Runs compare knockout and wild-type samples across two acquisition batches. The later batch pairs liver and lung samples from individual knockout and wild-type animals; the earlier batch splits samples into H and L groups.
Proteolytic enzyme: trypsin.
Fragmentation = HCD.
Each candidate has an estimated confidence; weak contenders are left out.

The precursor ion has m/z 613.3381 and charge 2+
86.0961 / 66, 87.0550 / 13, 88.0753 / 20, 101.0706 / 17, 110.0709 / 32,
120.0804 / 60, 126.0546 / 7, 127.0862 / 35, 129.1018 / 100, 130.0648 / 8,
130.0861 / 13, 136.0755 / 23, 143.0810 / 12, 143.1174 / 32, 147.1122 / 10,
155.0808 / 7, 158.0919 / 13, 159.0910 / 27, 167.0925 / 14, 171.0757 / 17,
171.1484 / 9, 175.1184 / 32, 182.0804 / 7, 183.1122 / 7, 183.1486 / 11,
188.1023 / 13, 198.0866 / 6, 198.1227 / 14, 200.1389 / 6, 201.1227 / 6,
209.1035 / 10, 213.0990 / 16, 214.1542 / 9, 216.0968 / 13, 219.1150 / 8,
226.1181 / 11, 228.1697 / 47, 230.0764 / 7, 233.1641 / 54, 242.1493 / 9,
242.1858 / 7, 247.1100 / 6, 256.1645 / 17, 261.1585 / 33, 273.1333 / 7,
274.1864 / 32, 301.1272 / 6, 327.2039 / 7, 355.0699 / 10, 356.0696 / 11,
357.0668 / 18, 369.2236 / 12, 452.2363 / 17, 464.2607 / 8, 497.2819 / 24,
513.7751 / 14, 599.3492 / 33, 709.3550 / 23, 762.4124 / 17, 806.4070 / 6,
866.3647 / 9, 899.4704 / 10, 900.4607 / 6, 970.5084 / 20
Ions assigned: 129.1018 = a1, 228.1697 = a2, 599.3492 = y5, 110.0709 = imm(H), 274.1864 = y2, 175.1184 = y1, 136.0755 = imm(Y), 970.5084 = y8, 762.4124 = y6, 256.1645 = b2, 158.0919 = y1-NH3, 899.4704 = y7, 464.2607 = b4, 327.2039 = b3
Call: [+57.0215]-VVAHYPVEVR
Reliability: 0.65
Observed mass: 1224.662 Da